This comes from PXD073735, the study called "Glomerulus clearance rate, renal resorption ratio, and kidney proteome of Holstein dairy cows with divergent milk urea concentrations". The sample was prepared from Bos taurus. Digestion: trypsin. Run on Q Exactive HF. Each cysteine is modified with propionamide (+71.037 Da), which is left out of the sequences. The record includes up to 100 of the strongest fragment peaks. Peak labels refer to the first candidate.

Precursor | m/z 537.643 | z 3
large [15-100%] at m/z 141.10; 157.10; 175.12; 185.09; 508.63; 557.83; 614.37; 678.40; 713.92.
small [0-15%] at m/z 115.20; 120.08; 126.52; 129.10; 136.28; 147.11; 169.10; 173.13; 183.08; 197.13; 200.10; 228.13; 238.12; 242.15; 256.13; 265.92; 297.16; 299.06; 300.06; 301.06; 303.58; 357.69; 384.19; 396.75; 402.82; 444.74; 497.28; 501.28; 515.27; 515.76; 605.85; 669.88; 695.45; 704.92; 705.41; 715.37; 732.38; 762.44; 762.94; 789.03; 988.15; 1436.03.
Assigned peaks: 175.12: y1 +R; 732.38: y5; 444.74: y6²⁺ +R; 501.28: y7²⁺ +L; 557.83: y8²⁺ +L; 614.37: y9²⁺ +I; 678.40: y10²⁺ +Q; 713.92: y11²⁺ +A; 762.44: y12²⁺ +P; 508.63: y12³⁺; 185.09: b2 +SP; 256.13: b3 +A; 384.19: b4 +Q; 497.28: b5 +I; 605.85: y9-NH3²⁺; 669.88: y10-NH3²⁺; 705.41: y11-NH3²⁺; 238.12: b3-H2O; 157.10: a2; 228.13: a3; 141.10: int(PA-CO); 169.10: int(PA); 200.10: int(AQ); 242.15: int(QI); 297.16: int(PAQ); 762.94: y12²⁺ 13C
Interpretation: SPAQILLRW[Oxidation]QVQR - 0.70
Measured neutral mass: 1609.907 Da